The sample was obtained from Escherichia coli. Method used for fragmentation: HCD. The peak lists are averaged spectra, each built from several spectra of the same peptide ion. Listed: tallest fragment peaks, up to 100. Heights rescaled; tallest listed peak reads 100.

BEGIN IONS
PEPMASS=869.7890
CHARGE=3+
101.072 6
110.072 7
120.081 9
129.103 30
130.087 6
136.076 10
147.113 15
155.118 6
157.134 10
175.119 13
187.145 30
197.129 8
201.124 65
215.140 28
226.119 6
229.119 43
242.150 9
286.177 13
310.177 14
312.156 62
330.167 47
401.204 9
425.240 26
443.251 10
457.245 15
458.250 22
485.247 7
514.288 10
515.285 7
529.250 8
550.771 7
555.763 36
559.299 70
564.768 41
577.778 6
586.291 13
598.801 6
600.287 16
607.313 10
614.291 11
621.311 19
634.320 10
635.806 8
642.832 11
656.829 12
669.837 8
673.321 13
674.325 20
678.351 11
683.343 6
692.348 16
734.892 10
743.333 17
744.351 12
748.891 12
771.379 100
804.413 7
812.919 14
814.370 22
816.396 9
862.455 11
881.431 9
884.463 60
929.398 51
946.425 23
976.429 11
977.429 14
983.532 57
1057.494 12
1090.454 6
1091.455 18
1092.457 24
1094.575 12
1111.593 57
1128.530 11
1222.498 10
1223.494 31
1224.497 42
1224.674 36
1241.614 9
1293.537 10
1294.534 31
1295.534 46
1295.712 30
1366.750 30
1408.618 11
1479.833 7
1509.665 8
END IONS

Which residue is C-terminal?
Arginine [R].

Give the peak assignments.
101.072: a1, 175.119: y1, 242.150: int(LQ), 425.240: int(VLPD), 457.245: a4, 458.250: y3, 485.247: b4, 529.250: b9++, 555.763: b10-H2O++, 559.299: y4, 564.768: b10++, 586.291: a5, 614.291: b5, 621.311: b11++, 656.829: b12++, 674.325: y5, 683.343: b13-H2O++, 692.348: b13++, 743.333: b6, 748.891: b14++, 771.379: y6, 804.413: b15-NH3++, 812.919: b15++, 814.370: b7, 862.455: b16++, 884.463: y7, 929.398: b8, 983.532: y8, 1057.494: b9, 1111.593: y9, 1128.530: b10, 1224.674: y10, 1241.614: b11, 1295.712: y11, 1366.750: y12, 1479.833: y13

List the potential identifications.
QRAEEEADKAIAALQVLPDTPWR (99%)

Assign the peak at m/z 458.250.
m/z 458.250 is y3: the last 3 residues (PWR), charge 1+.